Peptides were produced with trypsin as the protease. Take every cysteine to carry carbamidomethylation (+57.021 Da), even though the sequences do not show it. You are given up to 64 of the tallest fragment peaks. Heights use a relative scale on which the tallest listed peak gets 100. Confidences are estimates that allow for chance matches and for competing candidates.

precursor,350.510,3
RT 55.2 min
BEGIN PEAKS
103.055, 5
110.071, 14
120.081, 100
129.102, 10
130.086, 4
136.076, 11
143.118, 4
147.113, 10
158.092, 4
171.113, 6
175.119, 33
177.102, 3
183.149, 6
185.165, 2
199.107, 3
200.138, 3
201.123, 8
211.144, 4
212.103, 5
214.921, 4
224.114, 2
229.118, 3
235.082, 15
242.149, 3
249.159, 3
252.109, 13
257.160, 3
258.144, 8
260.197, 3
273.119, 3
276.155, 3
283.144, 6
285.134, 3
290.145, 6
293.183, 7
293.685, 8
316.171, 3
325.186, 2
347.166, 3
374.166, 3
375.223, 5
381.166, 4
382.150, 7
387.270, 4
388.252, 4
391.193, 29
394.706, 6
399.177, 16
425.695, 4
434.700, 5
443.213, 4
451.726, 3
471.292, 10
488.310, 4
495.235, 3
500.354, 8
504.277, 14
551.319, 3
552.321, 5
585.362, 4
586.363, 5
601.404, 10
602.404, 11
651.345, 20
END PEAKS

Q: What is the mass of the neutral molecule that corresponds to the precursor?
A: That works out to 1048.508 Da: (m/z − 1.00728) × 3.

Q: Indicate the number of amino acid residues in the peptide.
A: It has 8 residues.

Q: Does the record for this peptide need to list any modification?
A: No, none to report.

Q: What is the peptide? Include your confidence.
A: {"FNHFITDR": 0.99}

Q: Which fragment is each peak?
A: 175.119 [y(1) +R], 290.145 [y(2) +D], 391.193 [y(3) +T], 504.277 [y(4) +I], 651.345 [y(5) +F], 394.706 [y(6)^2 +H], 451.726 [y(7)^2 +N], 399.177 [b(3) +FNH], 158.092 [y(1)-NH3], 273.119 [y(2)-NH3], 374.166 [y(3)-NH3], 443.213 [y(7)-NH3^2], 381.166 [b(3)-H2O], 382.150 [b(3)-NH3], 224.114 [internal-NH-CO], 252.109 [internal-NH], 285.134 [internal-HF], 110.071 [H immonium], 120.081 [F immonium]